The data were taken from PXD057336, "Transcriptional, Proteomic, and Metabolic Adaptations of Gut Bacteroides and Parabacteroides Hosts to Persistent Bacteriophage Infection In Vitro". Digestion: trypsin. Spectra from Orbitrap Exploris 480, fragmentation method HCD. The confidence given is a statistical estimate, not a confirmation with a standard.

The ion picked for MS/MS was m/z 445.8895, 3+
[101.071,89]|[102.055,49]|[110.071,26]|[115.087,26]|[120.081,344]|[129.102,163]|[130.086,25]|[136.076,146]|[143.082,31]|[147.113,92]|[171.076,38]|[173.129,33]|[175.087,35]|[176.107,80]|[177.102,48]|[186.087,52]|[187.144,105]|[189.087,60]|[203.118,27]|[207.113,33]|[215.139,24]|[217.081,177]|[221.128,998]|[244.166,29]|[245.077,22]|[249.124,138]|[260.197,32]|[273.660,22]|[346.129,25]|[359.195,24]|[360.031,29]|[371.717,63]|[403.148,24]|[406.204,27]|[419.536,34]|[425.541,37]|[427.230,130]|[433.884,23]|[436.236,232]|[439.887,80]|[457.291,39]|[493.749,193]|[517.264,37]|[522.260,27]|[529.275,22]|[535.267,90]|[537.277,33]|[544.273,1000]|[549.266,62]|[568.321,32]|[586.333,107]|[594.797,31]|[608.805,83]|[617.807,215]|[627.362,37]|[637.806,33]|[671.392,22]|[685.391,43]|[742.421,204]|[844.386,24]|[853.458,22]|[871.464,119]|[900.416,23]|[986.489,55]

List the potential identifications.
TFTDEGVERGPK, probability 0.99

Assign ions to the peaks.
- 147.113: y1
- 244.166: y2
- 457.291: y4
- 586.333: y5
- 742.421: y7
- 371.717: y7(2+)
- 871.464: y8
- 436.236: y8(2+)
- 986.489: y9
- 493.749: y9(2+)
- 544.273: y10(2+)
- 617.807: y11(2+)
- 249.124: b2
- 129.102: y1-H2O
- 130.086: y1-NH3
- 568.321: y5-H2O
- 853.458: y8-H2O
- 427.230: y8-H2O(2+)
- 535.267: y10-H2O(2+)
- 608.805: y11-H2O(2+)
- 221.128: a2
- 439.887: p-H2O(3+)
- 189.087: internal TD-CO
- 217.081: internal TD
- 245.077: internal DE
- 403.148: internal TDEG
- 102.055: immonium E
- 120.081: immonium F